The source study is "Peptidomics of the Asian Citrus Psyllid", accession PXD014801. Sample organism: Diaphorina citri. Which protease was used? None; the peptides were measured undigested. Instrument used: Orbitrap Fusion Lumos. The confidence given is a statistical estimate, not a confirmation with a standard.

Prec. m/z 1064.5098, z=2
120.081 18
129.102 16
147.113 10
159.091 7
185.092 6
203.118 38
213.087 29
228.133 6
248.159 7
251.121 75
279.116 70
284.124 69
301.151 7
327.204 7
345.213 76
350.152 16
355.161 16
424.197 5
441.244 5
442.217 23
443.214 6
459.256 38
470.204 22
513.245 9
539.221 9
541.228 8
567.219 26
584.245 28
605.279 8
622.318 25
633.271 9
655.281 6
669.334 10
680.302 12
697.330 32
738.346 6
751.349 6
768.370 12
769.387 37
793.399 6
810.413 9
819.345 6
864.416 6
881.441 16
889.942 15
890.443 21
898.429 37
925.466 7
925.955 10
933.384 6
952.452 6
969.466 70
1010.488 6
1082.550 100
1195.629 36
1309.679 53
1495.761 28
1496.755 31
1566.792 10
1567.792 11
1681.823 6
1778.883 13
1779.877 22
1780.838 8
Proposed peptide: FMAPDAWNILAEFYNPTK
Confidence in the match: very high, 99%
Modified residues: none
Chemical formula: C101H142N22O27S
Calculated monoisotopic mass: 2127.0135 Da
Mass error: -4.0 ppm
Matched intensity: 81%
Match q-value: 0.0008
Source protein: Bifunctional 3'-phosphoadenosine 5'-phosphosulfate synthase-like (LOC103517628, A0A3Q0JAI0)
Residues: 498-515
Neutral mass: 2127.005 Da
Order not shown by the fragments: F1-M2
Assignments:
* 147.113 = y1
* 248.159 = y2
* 345.213 = y3
* 459.256 = y4
* 622.318 = y5
* 769.387 = y6
* 898.429 = y7
* 969.466 = y8
* 1082.550 = y9
* 1195.629 = y10
* 1309.679 = y11
* 1495.761 = y12
* 1566.792 = y13
* 1681.823 = y14
* 1778.883 = y15
* 889.942 = y15^2
* 925.466 = y16^2
* 279.116 = b2
* 350.152 = b3
* 633.271 = b6
* 819.345 = b7
* 933.384 = b8
* 129.102 = y1-H2O
* 327.204 = y3-H2O
* 441.244 = y4-H2O
* 251.121 = a2
* 605.279 = a6
* 185.092 = int(PD-CO)
* 213.087 = int(PD)
* 228.133 = int(NI)
* 284.124 = int(APD)
* 355.161 = int(APDA)
* 470.204 = int(PDAW)
* 584.245 = int(PDAWN)
* 697.330 = int(PDAWNI)
* 120.081 = imm. F
* 159.091 = imm. W
* 890.443 = y15^2 13C
* 1496.755 = y12 13C
* 1567.792 = y13 13C
* 1779.877 = y15 13C